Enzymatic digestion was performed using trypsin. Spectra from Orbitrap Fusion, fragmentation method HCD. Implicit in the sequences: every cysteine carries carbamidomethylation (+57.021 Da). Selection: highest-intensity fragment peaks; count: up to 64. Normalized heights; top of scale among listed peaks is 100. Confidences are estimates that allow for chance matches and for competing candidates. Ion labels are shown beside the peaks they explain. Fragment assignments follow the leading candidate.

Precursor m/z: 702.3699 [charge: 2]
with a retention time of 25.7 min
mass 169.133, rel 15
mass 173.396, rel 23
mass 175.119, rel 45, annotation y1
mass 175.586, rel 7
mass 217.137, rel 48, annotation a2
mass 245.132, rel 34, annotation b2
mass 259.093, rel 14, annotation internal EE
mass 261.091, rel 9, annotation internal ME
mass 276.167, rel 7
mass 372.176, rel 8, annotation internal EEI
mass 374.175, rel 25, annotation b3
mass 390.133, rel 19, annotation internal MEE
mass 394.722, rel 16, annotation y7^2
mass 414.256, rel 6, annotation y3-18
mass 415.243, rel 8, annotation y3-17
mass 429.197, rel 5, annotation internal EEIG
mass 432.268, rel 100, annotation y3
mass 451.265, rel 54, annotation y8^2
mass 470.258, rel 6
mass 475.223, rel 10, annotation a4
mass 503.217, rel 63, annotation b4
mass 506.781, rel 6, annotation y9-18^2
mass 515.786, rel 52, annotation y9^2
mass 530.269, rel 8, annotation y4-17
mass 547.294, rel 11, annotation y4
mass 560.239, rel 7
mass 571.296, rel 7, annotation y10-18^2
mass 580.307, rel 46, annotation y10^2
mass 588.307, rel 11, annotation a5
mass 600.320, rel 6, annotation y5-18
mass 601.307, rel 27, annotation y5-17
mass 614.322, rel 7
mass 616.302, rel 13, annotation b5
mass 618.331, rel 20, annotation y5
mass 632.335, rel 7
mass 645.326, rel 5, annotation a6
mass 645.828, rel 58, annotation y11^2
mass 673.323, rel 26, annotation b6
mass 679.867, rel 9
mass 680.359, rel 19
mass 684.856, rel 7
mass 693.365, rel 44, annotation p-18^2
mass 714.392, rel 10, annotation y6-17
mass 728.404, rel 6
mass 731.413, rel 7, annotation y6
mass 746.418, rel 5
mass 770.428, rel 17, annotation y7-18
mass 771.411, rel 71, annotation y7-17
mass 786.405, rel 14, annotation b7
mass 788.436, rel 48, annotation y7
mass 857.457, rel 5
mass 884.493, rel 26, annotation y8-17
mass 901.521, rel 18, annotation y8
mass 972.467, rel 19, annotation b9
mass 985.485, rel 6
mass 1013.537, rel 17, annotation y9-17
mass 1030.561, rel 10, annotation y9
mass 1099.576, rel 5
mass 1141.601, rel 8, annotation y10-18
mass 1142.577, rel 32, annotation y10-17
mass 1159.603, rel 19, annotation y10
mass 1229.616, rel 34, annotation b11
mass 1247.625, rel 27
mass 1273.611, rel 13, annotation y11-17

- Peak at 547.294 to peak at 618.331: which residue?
  The step is 71.037; alanine (A) has residue mass 71.037 and matches it.

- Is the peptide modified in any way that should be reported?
  No, nothing to report.

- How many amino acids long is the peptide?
  12 residues long.

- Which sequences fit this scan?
  IMEEIGIADTRR, probability 99%